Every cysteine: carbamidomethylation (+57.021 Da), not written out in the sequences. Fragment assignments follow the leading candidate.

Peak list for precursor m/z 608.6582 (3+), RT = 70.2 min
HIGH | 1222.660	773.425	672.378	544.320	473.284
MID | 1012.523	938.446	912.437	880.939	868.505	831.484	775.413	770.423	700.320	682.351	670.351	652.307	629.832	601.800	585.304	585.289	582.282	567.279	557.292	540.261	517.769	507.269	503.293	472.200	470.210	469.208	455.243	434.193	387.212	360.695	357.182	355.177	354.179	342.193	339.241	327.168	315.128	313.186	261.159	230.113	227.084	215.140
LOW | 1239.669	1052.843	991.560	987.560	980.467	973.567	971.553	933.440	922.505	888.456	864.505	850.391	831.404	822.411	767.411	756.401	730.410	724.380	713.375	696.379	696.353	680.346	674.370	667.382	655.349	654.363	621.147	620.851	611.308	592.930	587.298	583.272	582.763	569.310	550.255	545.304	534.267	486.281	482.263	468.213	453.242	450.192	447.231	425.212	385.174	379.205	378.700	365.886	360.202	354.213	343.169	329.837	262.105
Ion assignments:
a2	215.140
internal TQ	230.113
internal QAL	313.186
y3-NH3	343.169
internal PAAN	354.179
b3	357.182
y3	360.202
y7-NH3(2+)	378.700
y7(2+)	387.212
b4-H2O	468.213
y4	473.284
y5	544.320
a5	557.292
b5-H2O	567.279
b5	585.289
y6-NH3	655.349
y6	672.378
b6	682.351
y7-NH3	756.401
y7	773.425
y8-H2O	868.505
b9	938.446
y12-NH3	1222.660
y12	1239.669
Best match: ELNEVPAANITQALQGR [very strong, 99%]
Modifications: none; Molecular formula: C77H130N24O27; Calculated monoisotopic mass: 1822.9537 Da; Precursor mass error: -0.5 ppm; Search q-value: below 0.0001; From protein: TonB-linked outer membrane protein, SusC/RagA family (SAMN05444388_11739, A0A1M5VFT2); Position in protein: 136-152; Neutral mass: 1822.953 Da; Residues the ladder does not order: E1-N3, E4-V5, A7-N9, Q15-R17

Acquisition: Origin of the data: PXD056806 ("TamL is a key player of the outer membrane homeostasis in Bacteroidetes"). The sample was sourced from Flavobacterium johnsoniae. The sample: medium: CYE medium. Protein cleavage by trypsin. The instrument was timsTOF Pro.